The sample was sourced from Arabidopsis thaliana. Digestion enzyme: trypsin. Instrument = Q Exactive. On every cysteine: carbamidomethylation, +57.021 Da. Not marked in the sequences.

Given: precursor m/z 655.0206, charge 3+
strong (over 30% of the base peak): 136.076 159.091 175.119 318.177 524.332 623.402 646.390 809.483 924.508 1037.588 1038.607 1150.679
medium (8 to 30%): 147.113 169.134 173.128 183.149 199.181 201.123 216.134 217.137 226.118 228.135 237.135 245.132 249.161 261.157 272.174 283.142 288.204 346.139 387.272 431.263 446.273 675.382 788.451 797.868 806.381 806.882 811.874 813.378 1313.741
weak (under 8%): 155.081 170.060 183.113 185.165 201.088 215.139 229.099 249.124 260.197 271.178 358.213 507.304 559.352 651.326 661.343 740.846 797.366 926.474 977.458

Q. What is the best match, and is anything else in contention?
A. SKADTFYLLDWVHVLR (0.99)

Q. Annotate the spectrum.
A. 136.08: imm(Y), 159.09: imm(W), 175.12: y1, 216.13: b2, 237.14: int(VH), 249.12: int(TF), 271.18: y2-NH3, 288.20: y2, 387.27: y3, 507.30: y4-NH3, 524.33: y4, 623.40: y5, 809.48: y6, 813.38: b7, 924.51: y7, 926.47: b8, 1037.59: y8, 1150.68: y9, 1313.74: y10

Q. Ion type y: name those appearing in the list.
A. y1, y2, y3, y4, y5, y6, y7, y8, y9 and y10.